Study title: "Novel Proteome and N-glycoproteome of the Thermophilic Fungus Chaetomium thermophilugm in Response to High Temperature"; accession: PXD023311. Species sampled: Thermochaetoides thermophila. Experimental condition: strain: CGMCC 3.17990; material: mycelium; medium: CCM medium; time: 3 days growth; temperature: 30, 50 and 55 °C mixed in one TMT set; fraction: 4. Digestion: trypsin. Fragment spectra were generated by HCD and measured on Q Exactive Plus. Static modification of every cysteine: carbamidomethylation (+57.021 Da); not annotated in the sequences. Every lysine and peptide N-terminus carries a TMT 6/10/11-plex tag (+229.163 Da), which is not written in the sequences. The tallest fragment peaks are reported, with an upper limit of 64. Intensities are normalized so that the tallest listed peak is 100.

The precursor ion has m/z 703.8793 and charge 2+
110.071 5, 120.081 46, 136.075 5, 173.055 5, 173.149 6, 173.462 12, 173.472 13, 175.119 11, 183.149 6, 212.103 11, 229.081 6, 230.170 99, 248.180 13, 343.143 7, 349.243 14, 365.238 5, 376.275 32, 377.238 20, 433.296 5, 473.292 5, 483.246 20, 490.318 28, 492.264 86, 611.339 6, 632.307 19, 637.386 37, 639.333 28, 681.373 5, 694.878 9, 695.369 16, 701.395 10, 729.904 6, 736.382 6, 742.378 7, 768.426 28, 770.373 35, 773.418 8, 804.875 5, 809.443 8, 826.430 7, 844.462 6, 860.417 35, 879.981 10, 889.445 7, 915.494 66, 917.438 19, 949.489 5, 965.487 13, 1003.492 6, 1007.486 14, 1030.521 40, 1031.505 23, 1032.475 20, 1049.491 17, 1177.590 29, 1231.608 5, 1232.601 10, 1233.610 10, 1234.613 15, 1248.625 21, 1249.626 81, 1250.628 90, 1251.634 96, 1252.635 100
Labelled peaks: 376.275 y1, 490.318 y2, 637.386 y3, 768.426 y4, 915.494 y5, 1030.521 y6, 377.238 b1, 492.264 b2, 639.333 b3, 770.373 b4, 917.438 b5, 473.292 y2-NH3, 349.243 a1, 611.339 a3, 742.378 a4, 889.445 a5, 694.878 precursor-H2O++, 695.369 precursor-NH3++, 120.081 immonium F, 230.170 tag ion
Potential peptides:
* FDFMFNK, 0.99
Precursor error: -2.1 ppm; Intensity explained: 44%; Backbone bonds with an ion: 6 of 6; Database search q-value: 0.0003; Taxon: Chaetomium thermophilum; Neutral mass: 1405.744 Da; Residues whose order the peaks leave open: none